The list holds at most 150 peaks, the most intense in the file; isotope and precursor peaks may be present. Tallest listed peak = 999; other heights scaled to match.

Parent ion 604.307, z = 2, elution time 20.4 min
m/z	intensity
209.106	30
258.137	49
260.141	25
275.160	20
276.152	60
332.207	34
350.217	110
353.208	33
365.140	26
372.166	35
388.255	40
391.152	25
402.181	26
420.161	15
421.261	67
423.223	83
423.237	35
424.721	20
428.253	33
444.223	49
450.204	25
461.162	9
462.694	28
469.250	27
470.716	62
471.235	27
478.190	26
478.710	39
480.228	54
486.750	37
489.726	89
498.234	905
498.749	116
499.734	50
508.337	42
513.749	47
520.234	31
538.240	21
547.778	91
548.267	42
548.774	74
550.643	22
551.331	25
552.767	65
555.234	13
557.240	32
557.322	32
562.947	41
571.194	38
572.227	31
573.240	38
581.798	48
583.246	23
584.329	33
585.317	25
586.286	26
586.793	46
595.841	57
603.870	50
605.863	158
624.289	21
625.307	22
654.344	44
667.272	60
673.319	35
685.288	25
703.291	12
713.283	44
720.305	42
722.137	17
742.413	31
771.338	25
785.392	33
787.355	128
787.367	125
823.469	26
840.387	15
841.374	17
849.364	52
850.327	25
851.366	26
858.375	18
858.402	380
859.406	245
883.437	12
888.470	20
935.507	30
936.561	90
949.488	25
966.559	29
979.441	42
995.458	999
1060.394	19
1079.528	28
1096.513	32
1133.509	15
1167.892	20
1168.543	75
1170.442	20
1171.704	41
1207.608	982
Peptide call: IVHAYSNFEK
P(correct): 99%
Modified residues: none
Explained intensity: 59%
Protein's organism: Caulobacter vibrioides
Observed mass: 1206.599 Da
Cleavage: one end was not made by the enzyme
Fragment matches: 276.15 y2; 332.21 b3-H2O; 350.22 b3; 372.17 int. HAY; 421.26 b4; 423.22 y3; 471.24 int. VHAY; 478.19 int. SNFE; 489.73 y8-NH3^2+; 498.23 y8^2+; 520.23 y4-NH3; 547.78 y9^2+; 584.33 b5; 624.29 y5; 785.39 b7; 787.37 y6; 840.39 y7-H2O; 841.37 y7-NH3; 858.40 y7; 859.41 y7 13C; 995.46 y8; 1207.61 prec

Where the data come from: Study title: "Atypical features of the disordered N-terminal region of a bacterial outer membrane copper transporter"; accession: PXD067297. organism=Caulobacter vibrioides NA1000. The proteins underwent trypsin digestion. The peptides were measured on timsTOF Pro.